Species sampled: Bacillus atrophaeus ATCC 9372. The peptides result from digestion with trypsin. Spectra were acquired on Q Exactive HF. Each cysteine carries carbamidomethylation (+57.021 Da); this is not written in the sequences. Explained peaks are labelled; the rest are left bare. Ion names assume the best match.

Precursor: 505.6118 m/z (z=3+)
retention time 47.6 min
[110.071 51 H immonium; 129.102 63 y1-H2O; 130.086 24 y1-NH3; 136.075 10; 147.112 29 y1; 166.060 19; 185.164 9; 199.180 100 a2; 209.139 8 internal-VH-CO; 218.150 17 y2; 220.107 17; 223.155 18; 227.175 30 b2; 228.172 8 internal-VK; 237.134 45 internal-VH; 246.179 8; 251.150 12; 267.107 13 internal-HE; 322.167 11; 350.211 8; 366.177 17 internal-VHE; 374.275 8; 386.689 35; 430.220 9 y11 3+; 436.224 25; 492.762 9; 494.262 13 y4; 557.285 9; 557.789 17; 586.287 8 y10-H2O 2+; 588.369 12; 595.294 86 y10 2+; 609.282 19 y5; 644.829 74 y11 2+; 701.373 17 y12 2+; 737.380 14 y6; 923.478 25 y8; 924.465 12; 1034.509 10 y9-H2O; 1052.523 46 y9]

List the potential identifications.
LIVHESVKDEFAK (99%)